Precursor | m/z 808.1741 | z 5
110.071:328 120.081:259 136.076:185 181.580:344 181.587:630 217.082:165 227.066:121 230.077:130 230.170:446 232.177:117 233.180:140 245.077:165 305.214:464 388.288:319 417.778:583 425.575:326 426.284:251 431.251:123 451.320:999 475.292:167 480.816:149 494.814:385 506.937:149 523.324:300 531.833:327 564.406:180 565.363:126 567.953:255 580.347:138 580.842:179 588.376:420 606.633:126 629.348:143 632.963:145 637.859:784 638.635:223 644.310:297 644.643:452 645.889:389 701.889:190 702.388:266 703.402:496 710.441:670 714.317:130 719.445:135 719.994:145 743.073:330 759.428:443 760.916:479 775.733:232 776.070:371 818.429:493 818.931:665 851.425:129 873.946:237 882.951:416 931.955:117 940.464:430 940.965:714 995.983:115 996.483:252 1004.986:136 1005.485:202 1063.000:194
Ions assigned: {"110.071": "H immonium", "217.082": "DE-28 internal", "227.066": "DE-18 internal", "230.077": "ND internal", "245.077": "DE internal", "305.214": "tag ion", "417.778": "y4^2", "425.575": "b6^3", "426.284": "b2^2", "451.320": "y1", "475.292": "y5^2", "494.814": "b3^2", "523.324": "b4^2", "531.833": "y6^2", "564.406": "y2", "580.347": "b5^2", "588.376": "y7^2", "629.348": "b6-17^2", "637.859": "b6^2", "645.889": "y8^2", "701.889": "b7^2", "702.388": "b7^2 13C", "703.402": "y9^2", "760.916": "y10^2", "818.429": "y11^2", "818.931": "y11^2 13C", "851.425": "b10-98^2", "873.946": "y12-18^2", "882.951": "y12^2", "931.955": "y13-17^2", "940.464": "y13^2", "940.965": "y13^2 13C", "995.983": "y14-18^2", "996.483": "y14-18^2 13C", "1004.986": "y14^2", "1005.485": "y14^2 13C"}
Ranked matches:
* (tmtpro)-K(tmtpro)NHGNDQDS(ph)DNDEDEDDDDIIDRNIK(tmtpro) (0.98)
PTMs: a TMTpro tag on the N-terminus, a TMTpro tag on K1, phosphorylation on S9 and a TMTpro tag on K26
Chemical formula: C142[13C]21H258N41[15N]6O69P
Cleavages seen: 19 of 25
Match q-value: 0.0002
Protein match: phosphatidate phosphatase (PF3D7_0303200, O77317)
Location: 201-226
Residues the ladder does not order: K1-N2, D8-D12, R23-N24

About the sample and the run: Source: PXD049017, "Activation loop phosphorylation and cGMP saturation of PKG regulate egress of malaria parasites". Species sampled: Plasmodium falciparum 3D7. The study examines how stimulation loop phosphorylation (T695) and cGMP binding regulate the Plasmodium falciparum cGMP-dependent protein kinase PKG during egress. Schizonts from a PKG-GFP control line and rapamycin-treated T695A and T695E mutant lines were synchronised with compound 2, released for 15 minutes, and profiled by TMTpro 18-plex phosphoproteomics. All conditions are mixed in each run. Experimental condition: strain: 3D7; material: schizonts; treatment: compound 2 for 2 h then washout for 15 min; extract: phosphopeptides (SMOAC TiO2 and Fe-NTA), high pH reversed-phase fraction; tmt mix: PKG-GFP control, pkg T695A and pkg T695E lines (rapamycin treated), 3 biological x 2 technical replicates; fraction: 4. The digestion used trypsin. Spectra from Orbitrap Eclipse, fragmentation method HCD.